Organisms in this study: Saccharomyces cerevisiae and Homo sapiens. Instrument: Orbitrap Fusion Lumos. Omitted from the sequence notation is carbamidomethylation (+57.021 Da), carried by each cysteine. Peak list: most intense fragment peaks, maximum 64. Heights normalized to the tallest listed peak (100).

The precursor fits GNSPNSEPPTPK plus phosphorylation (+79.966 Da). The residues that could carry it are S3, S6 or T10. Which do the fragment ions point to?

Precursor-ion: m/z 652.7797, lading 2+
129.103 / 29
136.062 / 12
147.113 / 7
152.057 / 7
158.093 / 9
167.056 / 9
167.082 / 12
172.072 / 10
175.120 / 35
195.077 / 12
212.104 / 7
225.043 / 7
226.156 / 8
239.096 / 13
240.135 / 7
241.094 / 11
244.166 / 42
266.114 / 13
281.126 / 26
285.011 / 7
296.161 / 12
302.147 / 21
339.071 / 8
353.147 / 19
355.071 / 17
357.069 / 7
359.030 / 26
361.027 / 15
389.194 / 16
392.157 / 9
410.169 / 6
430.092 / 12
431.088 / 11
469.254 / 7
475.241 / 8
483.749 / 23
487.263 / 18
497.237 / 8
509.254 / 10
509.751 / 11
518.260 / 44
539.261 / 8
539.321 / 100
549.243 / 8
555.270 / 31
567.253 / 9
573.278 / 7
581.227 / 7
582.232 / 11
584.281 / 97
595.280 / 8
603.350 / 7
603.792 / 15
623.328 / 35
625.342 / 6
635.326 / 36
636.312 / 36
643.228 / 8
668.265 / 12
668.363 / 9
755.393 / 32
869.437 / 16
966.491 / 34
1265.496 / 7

S3 is the site: GNS[Phospho]PNSEPPTPK. S3, not S6, is consistent with y9^2+ at 483.749, y7 at 755.393 and y9 at 966.491. Ion(s) y5 at 539.321, y7 at 755.393 and y9 at 966.491: match for S3, no match for T10.

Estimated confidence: 99%
Ions assigned: 129.103 -> y1-H2O | 147.113 -> y1 | 172.072 -> b2 | 226.156 -> y2-H2O | 241.094 -> b3-H3PO4 | 244.166 -> y2 | 296.161 -> internal PPT | 339.071 -> b3 | 475.241 -> y9-NH3^2+ | 483.749 -> y9^2+ | 518.260 -> y10-H3PO4^2+ | 539.321 -> y5 | 567.253 -> y10^2+ | 603.792 -> precursor-H3PO4^2+ | 668.265 -> b7-H3PO4 | 668.363 -> y6 | 755.393 -> y7 | 869.437 -> y8 | 966.491 -> y9